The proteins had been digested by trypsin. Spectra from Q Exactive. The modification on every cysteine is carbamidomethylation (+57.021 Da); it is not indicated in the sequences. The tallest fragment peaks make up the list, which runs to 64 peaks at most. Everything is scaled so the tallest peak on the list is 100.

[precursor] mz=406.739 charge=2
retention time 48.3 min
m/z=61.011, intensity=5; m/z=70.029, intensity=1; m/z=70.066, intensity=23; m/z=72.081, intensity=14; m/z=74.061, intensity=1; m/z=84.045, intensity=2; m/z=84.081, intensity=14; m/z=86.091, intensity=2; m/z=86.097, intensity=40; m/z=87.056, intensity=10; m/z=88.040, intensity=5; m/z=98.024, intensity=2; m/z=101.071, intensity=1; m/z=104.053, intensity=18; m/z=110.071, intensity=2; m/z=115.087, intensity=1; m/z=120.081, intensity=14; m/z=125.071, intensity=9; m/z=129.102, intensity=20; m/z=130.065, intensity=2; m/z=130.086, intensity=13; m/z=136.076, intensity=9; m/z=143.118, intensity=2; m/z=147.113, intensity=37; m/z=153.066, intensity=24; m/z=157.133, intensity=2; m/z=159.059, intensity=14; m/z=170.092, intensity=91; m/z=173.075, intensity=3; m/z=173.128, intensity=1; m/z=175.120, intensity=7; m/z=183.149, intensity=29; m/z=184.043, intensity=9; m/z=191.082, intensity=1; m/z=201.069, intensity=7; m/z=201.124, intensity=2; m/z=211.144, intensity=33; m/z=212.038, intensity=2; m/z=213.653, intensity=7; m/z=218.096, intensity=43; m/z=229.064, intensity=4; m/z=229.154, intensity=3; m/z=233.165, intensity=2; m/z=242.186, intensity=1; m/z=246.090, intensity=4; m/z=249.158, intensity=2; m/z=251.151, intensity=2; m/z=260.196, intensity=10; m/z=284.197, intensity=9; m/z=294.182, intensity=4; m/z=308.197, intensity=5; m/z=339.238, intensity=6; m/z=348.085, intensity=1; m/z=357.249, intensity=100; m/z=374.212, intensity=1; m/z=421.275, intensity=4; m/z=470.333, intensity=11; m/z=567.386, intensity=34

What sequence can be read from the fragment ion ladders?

For precursor m/z 406.739 and charge 2+: neutral mass 811.463 Da.

Stepping through the y ions from the C-terminus, beginning from water plus a proton (19.018):
y1 147.113: +128.095 = K
y2 260.196: +113.083 = L/I
y3 357.249: +97.053 = P
y4 470.333: +113.084 = L/I
y5 567.386: +97.053 = P
The gap from the last y ion to the whole peptide (MH+) is 245.08, which corresponds to tentatively M + N, order unknown

The steps fix <245.08>PLPLK, where a mass stands for residues that they leave open. Any L could be I.

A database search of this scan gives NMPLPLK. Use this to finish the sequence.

NM accounts for the 245.08 gap (calc. 245.083).
Calculated mass 811.463 Da; observed 811.463 Da.

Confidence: very strong
Annotation: immonium P = 70.07, immonium K-NH3 = 84.08, immonium L/I = 86.10, a1 = 87.06, immonium M = 104.05, y1-H2O = 129.10, y1-NH3 = 130.09, y1 = 147.11, int(PL-CO) = 183.15, int(PL) = 211.14, a2 = 218.10, b2-NH3 = 229.06, y2-H2O = 242.19, b2 = 246.09, y2 = 260.20, y5++ = 284.20, int(PLP) = 308.20, y3-H2O = 339.24, y3 = 357.25, y4 = 470.33, y5 = 567.39